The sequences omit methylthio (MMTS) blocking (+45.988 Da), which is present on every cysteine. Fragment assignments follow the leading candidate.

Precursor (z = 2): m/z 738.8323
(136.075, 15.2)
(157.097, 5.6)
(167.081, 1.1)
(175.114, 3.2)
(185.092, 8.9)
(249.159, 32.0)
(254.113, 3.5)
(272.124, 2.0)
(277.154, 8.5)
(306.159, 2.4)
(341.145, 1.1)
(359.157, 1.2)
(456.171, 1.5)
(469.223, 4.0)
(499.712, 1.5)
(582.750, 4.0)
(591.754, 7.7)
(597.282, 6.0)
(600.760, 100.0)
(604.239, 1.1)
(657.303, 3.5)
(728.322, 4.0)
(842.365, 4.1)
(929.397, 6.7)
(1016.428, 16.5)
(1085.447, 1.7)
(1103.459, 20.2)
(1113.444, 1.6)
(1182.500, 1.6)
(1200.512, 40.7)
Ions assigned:
| m/z | ion |
|---|---|
| 306.159 | y2 |
| 469.223 | y3 |
| 597.282 | y4 |
| 728.322 | y5 |
| 842.365 | y6 |
| 929.397 | y7 |
| 1016.428 | y8 |
| 1103.459 | y9 |
| 1200.512 | y10 |
| 600.760 | y10²⁺ |
| 657.303 | y11²⁺ |
| 277.154 | b2 |
| 499.712 | y8-H2O²⁺ |
| 1085.447 | y9-H2O |
| 1182.500 | y10-H2O |
| 591.754 | y10-H2O²⁺ |
| 249.159 | a2 |
| 157.097 | int. PS-CO |
| 167.081 | int. PS-H2O |
| 185.092 | int. PS |
| 254.113 | int. PSS-H2O |
| 272.124 | int. PSS |
| 359.157 | int. PSSS |
| 604.239 | int. PSSSNM |
| 136.075 | immonium Y |
Interpretation: YLPSSSNMQYMR [99%]
Modified residues: none
Precursor mass error: -2.5 ppm
Bonds covered: 10 of 11
Measured neutral mass: 1475.650 Da
Stretches of unproven order: M11-R12

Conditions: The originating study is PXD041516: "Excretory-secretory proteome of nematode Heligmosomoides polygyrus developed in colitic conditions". The sample was prepared from Heligmosomoides polygyrus bakeri. Sample details: material: excretory-secretory products; time: L4 stage (6 days post infection). Digested with trypsin. The data come from LTQ Orbitrap Elite.